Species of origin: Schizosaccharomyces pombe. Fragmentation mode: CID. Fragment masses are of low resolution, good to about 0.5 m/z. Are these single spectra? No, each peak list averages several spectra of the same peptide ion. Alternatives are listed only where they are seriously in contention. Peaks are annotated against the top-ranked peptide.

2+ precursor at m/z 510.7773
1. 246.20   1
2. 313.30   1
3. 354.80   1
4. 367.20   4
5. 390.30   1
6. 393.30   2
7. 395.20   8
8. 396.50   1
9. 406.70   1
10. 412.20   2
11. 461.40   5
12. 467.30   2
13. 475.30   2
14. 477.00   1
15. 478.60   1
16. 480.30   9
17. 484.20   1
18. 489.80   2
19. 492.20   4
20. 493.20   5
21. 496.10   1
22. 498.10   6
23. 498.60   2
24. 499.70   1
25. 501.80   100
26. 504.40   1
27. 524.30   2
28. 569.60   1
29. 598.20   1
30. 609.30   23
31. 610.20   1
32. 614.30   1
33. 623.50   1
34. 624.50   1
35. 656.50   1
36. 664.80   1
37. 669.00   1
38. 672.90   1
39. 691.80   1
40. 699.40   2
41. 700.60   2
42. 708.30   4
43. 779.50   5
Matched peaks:
ion	m/z
y4	480.30
y5	609.30
y6	708.30
y7	779.50
b4-17	395.20
p-18^2	501.80
y5 M+1	610.20
ID: QLAVESFAR, 99%
Theoretical neutral mass: 1019.5400 Da
Share of listed intensity explained: 69%
Protein match: Small ribosomal subunit protein uS15m (mrps28, O13602)